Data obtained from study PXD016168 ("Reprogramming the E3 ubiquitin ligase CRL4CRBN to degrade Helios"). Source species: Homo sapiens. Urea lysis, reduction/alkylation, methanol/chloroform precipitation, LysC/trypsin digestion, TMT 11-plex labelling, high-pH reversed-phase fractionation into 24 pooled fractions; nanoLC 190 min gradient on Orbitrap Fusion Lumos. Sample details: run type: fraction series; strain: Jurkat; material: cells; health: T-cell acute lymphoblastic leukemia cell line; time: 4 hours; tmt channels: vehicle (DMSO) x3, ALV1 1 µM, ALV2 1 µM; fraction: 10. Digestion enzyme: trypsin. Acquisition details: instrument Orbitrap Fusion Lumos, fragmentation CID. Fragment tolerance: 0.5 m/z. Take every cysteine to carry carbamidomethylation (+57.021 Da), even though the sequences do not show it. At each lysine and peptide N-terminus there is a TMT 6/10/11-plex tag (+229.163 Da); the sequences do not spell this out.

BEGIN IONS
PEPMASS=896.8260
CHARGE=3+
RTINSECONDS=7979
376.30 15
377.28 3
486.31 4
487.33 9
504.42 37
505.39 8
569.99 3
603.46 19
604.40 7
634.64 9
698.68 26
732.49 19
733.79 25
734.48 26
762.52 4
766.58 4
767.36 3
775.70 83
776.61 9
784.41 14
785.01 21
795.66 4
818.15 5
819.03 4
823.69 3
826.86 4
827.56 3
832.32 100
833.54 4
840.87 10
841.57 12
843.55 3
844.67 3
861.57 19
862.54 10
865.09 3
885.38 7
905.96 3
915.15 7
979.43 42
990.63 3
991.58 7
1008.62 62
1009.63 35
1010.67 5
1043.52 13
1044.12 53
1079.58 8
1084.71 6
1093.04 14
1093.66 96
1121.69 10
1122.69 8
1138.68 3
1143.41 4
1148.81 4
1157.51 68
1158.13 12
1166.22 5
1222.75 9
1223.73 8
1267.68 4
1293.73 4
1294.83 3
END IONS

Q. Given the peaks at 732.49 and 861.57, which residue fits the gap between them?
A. Peak-to-peak difference 129.08; matches glutamate (E), residue mass 129.04.

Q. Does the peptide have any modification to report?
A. No, nothing to report.

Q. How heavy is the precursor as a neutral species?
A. 2687.456 Da, obtained as 3 × (m/z − 1.00728).

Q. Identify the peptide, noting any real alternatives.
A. HLTTLTNQEQATIFEEVQK (confidence 99%)

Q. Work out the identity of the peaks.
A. y1 (376.30), y1 M+1 (377.28), y2-NH3 (487.33), y2 (504.42), y2 M+1 (505.39), b8^2 (569.99), y3 (603.46), y3 M+1 (604.40), b9^2 (634.64), b10^2 (698.68), y4 (732.49), b11^2 (733.79), b12-H2O^2 or y11^2 (775.70), b12^2 (784.41), b5 (795.66), b13^2 (840.87), y5-H2O (843.55), y5 (861.57), y5 M+1 (862.54), b15^2 (979.43), y6-H2O (990.63), y6-NH3 (991.58), y6 (1008.62), y6 M+1 (1009.63), b7 (1010.67), b16^2 (1043.52), b17^2 (1093.04), y7 (1121.69), y7 M+1 (1122.69), b8 (1138.68), b18^2 (1157.51), y8 (1222.75), y8 M+1 (1223.73), b9 (1267.68), y9 (1293.73), y9 M+1 (1294.83)

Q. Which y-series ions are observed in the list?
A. y1, y2, y3, y4, y5, y6, y7, y8 and y9.

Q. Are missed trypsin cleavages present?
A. No site was missed.

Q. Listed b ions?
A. b5, b7, b8, b9, b10, b11, b12, b13, b15, b16, b17 and b18.